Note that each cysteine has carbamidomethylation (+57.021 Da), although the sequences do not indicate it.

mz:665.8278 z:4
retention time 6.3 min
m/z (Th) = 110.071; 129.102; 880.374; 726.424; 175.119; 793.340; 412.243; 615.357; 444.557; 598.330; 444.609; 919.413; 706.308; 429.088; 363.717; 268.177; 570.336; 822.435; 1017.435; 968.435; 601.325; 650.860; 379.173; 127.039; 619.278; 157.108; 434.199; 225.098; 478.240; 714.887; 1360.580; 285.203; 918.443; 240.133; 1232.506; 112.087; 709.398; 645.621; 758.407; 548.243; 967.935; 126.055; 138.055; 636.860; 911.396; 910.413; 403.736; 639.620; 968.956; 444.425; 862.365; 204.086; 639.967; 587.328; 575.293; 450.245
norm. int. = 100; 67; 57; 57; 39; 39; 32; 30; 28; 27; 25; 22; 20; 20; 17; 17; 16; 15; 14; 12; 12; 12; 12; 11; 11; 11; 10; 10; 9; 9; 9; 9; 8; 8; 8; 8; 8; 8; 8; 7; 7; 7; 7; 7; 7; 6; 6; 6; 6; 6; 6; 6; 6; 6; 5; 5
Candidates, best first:
#1 RKPSEKPPGSHVQSQHSSSANGSDR	99%
Molecular formula: C107H174N40O40; Error: +0.4 ppm; Explained intensity: 70%; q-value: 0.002; Protein: DNA-binding protein SMUBP-2 (Ighmbp2, P40694); Organism: Mus musculus; Neutral mass: 2659.282 Da; Residues the ladder does not order: R1-K2, P3-E5, P8-H11, G22-D24
Annotation:
- imm(H), 110.07
- imm(R-NH3), 112.09
- y1-H2O, 157.11
- y1, 175.12
- internal SH, 225.10
- b2-NH3, 268.18
- b2, 285.20
- b6++, 363.72
- internal PGSH, 379.17
- b7++, 412.24
- y4, 434.20
- internal PGSHV, 478.24
- y5, 548.24
- a5, 570.34
- internal PPGSHV, 575.29
- b5, 598.33
- b11++, 601.33
- y6, 619.28
- y19+++, 645.62
- b12++, 650.86
- y7, 706.31
- b6-NH3, 709.40
- b13++, 714.89
- b6, 726.42
- b14++, 758.41
- y8, 793.34
- b15++, 822.44
- y9-H2O, 862.37
- y9, 880.37
- y18-H2O++, 910.41
- y18++, 919.41
- y19++, 967.94
- y19++ M+1, 968.44
- y10, 1017.44
- y13, 1360.58

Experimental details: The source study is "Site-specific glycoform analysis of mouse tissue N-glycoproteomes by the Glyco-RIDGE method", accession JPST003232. Sample organism: Mus musculus. Conditions of this sample: material: liver. The peptides result from digestion with trypsin. Spectrometer: LTQ Orbitrap Velos.